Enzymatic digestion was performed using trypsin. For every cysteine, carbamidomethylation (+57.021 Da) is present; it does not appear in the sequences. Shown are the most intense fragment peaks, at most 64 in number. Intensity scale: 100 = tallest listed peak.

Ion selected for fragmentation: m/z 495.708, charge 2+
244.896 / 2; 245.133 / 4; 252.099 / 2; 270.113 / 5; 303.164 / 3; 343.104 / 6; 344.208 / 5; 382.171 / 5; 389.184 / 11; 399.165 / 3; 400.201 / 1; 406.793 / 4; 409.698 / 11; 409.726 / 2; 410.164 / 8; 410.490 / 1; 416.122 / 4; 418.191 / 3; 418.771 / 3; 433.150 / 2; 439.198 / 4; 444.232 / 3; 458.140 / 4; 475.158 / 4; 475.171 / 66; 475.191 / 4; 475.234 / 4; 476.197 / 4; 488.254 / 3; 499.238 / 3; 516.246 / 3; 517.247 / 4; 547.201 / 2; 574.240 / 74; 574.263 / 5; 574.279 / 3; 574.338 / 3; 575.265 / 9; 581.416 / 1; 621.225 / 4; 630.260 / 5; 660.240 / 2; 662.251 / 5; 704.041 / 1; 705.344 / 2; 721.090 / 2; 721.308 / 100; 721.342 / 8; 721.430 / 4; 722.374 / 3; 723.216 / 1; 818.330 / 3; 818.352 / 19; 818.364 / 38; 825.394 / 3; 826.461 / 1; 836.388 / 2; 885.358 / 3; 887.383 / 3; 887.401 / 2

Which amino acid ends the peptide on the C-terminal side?
R, arginine.

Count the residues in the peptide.
Residues: 8.

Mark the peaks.
475.171 y3 +Y(ph)GR; 574.240 y4 +V; 721.308 y5 +F; 818.364 y6 +P; 270.113 b3 +DGP; 516.246 b5 +FV; 458.140 y3-NH3; 252.099 b3-H2O; 399.165 b4-H2O; 488.254 a5; 343.104 internal VY(ph); 547.201 internal FVY(ph)G

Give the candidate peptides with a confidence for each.
DGPFVY(ph)GR
ID confidence: very high
Other contenders: nothing close